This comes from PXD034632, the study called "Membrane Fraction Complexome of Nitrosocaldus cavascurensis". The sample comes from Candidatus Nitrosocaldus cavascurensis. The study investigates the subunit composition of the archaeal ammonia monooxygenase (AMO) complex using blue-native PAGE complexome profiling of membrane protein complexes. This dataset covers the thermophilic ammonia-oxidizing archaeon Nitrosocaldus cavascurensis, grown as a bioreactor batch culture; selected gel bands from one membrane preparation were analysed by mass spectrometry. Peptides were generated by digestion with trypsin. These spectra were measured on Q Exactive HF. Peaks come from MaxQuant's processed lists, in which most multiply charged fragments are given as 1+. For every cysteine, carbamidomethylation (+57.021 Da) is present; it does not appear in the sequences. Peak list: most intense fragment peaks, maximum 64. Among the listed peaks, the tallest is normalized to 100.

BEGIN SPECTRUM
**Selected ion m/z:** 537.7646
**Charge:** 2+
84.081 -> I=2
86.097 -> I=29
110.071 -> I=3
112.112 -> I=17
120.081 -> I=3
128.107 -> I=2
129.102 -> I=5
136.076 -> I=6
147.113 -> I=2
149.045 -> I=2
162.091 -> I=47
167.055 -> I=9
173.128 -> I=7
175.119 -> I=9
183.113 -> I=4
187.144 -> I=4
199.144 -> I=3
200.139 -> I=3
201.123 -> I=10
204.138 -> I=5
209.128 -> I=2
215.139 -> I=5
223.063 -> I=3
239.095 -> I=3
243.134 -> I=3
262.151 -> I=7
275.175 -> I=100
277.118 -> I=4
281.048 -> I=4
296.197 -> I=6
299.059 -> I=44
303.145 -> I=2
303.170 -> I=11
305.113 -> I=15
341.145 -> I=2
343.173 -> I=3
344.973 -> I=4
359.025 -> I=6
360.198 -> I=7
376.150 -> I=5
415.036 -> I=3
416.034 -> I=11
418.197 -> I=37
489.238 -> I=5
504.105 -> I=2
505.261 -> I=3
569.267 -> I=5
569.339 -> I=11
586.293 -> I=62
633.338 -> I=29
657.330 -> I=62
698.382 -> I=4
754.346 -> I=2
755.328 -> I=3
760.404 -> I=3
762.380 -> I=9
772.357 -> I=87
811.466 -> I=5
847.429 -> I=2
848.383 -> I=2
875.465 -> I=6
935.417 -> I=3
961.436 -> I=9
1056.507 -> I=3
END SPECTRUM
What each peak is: y1 +R (175.12), y3 +NA (360.20), y6 +APE (657.33), y7 +D (772.36), y8 +Y (935.42), b2 +[+26.0157]-LY (303.17), b3 +D (418.20), b4 +A (489.24), y3-NH3 (343.17), y5-NH3 (569.27), y7-H2O (754.35), y7-NH3 (755.33), a1 (112.11), a2 (275.18), internal PEN (341.15), L/I immonium (86.10), Y immonium (136.08)
Candidate peptides:
1. [+26.0157]-LYDAPENAR: high, 85%
Precursor mass error: +0.4 ppm
Bonds covered: 6 of 8